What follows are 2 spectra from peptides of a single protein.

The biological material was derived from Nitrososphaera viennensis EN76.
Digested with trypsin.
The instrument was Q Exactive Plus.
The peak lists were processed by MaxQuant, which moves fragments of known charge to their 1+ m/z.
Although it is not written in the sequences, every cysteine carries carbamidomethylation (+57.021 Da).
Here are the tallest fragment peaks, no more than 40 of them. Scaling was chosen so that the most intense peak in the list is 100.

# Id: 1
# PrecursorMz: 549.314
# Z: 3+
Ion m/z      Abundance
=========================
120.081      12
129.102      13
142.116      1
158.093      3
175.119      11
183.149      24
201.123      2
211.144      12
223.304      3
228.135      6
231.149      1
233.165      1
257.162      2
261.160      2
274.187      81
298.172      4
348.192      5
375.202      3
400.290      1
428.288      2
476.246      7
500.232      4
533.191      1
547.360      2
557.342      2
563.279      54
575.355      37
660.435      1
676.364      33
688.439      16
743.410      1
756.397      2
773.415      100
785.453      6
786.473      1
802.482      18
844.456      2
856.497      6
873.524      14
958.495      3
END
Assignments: {"y1+": 175.119, "y2+": 274.187, "y4+": 476.246, "y5+": 563.279, "y6+": 676.364, "y7+": 773.415, "y8+": 844.456, "y9+": 958.495, "b4+": 428.288, "b5+": 575.355, "b6+": 688.439, "b7+": 802.482, "b8+": 873.524, "y1-NH3+": 158.093, "y2-NH3+": 257.162, "b2-NH3+": 211.144, "b5-H2O+": 557.342, "b7-NH3+": 785.453, "b8-NH3+": 856.497, "a4+": 400.290, "a5+": 547.360, "internal SI": 201.123, "internal IN": 228.135, "internal IF-CO": 233.165, "internal IF": 261.160, "internal SIF": 348.192, "internal FIN": 375.202, "internal PLSSD": 500.232, "F immonium": 120.081}
Peptide: KVSIFINAPLSSDVR
Posterior probability: 99%

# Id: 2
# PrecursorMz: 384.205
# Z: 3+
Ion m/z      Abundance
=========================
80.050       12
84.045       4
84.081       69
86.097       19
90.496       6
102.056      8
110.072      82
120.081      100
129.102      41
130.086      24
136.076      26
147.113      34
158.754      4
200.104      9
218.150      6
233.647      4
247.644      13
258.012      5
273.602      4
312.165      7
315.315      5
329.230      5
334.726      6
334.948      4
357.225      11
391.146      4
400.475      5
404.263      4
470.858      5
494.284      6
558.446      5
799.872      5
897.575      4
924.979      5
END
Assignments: {"y1+": 147.113, "y2+": 218.150, "b3+": 357.225, "b4+": 494.284, "b4++": 247.644, "b5++": 312.165, "y1-H2O+": 129.102, "y1-NH3+": 130.086, "a3+": 329.230, "E-H2O immonium": 84.045, "K-NH3 immonium": 84.081, "L/I immonium": 86.097, "E immonium": 102.056, "H immonium": 110.072, "F immonium": 120.081, "Y immonium": 136.076}
Peptide: RSIHEFYAK
Posterior probability: 99%

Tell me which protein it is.
SnoaL-like domain-containing protein (NVIE_013000, A0A060HJT8).

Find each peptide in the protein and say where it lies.
RSIHEFYAK (57-65), KVSIFINAPLSSDVR (124-138).

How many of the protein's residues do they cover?
The covered part amounts to 24 of 161 residues (15%).